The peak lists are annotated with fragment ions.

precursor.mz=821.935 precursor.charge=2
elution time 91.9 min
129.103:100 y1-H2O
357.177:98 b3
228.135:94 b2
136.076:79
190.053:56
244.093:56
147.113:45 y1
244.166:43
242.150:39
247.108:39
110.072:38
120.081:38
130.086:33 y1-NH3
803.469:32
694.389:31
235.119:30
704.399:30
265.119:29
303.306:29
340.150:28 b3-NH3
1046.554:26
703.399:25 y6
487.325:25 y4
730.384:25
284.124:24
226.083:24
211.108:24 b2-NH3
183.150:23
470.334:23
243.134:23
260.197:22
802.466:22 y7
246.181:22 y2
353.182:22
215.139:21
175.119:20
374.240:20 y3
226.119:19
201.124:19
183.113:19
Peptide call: INELQNEVSELQVK (prob. 0.99)
Backbone bonds with an ion: 8 of 13
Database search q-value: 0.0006
Taxon: Mus musculus
Precursor neutral mass: 1641.855 Da
Order taken from the database: I1-N2, L4-E7, S9-E10

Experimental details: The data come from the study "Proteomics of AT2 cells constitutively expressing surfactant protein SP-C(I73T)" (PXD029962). Taxon: Mus musculus. Sample conditions: strain: C57BL/6J; material: isolated lung alveolar type 2 cells; genotype: wild type (WT/CreERT). The protease used was trypsin. The spectra come from Q Exactive HF, and fragmentation was by HCD.